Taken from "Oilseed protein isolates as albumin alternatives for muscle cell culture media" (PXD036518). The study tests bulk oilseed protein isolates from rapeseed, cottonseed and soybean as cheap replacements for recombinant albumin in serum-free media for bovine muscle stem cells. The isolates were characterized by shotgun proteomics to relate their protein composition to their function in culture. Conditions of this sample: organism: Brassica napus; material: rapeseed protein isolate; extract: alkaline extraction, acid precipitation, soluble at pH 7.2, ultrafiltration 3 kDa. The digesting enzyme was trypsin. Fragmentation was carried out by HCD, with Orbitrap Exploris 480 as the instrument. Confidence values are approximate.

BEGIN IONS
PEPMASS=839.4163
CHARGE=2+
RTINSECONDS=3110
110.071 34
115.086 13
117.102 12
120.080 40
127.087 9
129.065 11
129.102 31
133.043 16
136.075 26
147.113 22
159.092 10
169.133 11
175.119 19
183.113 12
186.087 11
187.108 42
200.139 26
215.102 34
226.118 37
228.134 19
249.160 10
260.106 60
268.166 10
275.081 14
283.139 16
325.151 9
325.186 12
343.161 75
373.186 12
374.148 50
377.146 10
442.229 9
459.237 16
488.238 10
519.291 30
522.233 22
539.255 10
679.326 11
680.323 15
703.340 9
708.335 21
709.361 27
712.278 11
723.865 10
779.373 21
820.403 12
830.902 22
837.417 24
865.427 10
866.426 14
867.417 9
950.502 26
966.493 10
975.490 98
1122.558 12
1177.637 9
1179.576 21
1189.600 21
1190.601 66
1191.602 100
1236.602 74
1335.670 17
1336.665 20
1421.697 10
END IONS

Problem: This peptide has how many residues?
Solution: It contains 17 residues.

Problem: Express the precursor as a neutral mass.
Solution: Computed: 1676.818 Da. Method: (m/z − 1.00728) × 2.

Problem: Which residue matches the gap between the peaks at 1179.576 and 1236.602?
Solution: The observed gap, 57.026, agrees with the residue mass of glycine (G), 57.021.

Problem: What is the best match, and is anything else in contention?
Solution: DVQVGGFPVASVSGC[+57.0215]AK
Posterior probability: 0.99

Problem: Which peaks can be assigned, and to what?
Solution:
  120.08 immonium F
  129.10 y1-H2O+
  133.04 immonium C(cam)
  147.11 y1+
  187.11 a2+
  200.14 y2-H2O+
  215.10 b2+
  268.17 internal PVA
  325.15 b3-H2O+
  343.16 b3+
  442.23 b4+
  522.23 y5+
  703.34 b7+
  708.34 y7+
  779.37 y8+
  830.90 prec-NH3++
  975.49 y10+
  1122.56 y11+
  1179.58 y12+
  1236.60 y13+
  1335.67 y14+
  1336.67 y14+ M+1
Further peaks fit a co-eluting peptide: VC[+57.0215]NIPQVSVC[+57.0215]PFQK (2+, m/z 838.41): b2+ 260.11, b3+ 374.15, y4+ 519.29, y5+ 679.33, y7+ 865.43, y10+ 1189.60